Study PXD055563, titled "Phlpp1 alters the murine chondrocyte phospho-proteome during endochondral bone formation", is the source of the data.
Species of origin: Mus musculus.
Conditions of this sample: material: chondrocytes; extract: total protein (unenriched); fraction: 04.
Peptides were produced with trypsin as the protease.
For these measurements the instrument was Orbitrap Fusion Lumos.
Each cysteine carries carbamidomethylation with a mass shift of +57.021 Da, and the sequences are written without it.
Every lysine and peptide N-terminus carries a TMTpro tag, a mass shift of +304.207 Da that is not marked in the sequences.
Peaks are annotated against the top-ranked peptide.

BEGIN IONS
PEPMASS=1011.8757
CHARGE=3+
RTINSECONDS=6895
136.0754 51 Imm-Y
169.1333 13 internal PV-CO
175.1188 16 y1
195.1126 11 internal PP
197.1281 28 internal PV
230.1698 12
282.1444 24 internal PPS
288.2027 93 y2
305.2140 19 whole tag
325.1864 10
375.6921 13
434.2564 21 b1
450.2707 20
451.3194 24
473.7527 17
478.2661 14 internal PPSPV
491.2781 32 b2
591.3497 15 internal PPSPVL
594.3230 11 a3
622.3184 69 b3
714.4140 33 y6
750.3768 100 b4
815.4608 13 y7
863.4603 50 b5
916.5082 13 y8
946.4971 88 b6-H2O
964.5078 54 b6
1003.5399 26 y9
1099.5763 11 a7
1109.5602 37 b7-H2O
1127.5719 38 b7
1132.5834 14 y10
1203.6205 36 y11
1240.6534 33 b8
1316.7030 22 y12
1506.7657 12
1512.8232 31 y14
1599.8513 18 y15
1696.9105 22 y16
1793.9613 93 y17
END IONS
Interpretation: EGMQLTYLPPSPVLAESTTPITDIR
Est. probability: 99%
Modifications: only the fixed ones
Formula: C129[13C]7H222N30[15N]2O43S
Calculated monoisotopic mass: 3032.6065 Da
Error: -0.4 ppm
Intensity explained: 91%
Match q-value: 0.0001
Protein match: Nardilysin (Nrdc, Q8BHG1)
Protein positions: 1121-1145
Species: Mus musculus